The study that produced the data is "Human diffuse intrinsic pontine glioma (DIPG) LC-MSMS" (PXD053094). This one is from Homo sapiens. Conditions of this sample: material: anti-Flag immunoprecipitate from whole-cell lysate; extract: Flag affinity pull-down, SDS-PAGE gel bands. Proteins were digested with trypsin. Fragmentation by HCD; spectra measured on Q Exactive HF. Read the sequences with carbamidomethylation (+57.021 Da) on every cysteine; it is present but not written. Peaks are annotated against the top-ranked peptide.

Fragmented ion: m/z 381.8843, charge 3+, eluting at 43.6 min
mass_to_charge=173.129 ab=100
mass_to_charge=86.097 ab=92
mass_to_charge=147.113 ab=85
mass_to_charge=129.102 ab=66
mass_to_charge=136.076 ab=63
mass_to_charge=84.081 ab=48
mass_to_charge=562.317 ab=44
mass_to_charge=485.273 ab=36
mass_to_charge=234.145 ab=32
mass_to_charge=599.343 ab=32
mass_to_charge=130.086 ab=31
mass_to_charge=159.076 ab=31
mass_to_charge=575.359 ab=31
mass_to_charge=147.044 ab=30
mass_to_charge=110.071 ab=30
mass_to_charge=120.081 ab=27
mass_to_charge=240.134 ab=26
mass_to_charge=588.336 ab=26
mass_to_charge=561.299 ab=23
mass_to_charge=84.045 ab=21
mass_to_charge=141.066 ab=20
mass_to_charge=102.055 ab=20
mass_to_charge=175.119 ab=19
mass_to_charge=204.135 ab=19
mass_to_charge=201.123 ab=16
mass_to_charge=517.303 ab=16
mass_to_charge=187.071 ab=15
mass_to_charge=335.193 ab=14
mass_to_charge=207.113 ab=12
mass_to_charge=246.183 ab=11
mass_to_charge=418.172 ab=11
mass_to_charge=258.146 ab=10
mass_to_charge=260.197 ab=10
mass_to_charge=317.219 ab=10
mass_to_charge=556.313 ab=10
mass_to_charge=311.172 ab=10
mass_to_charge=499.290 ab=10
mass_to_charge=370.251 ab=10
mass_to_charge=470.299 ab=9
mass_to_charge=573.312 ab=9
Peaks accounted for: 84.05 is Imm-E-H2O, 84.08 is Imm-K-NH3, 86.10 is Imm-L/I, 102.06 is Imm-E, 129.10 is y1-H2O, 130.09 is y1-NH3, 147.11 is y1, 260.20 is y2, 370.25 is b3, 485.27 is b4, 499.29 is y4-H2O, 517.30 is y4, 556.31 is b5, 588.34 is y5
Proposed peptides: {"KLQDAAEQLK": "99%"}
Modified residues: none
Mass error: +1.3 ppm
Protein match: Formin-binding protein 4 (FNBP4, Q8N3X1)
Residues: 581-590
Protein's organism: Homo sapiens
Stretches of unproven order: K1-Q3, E7-Q8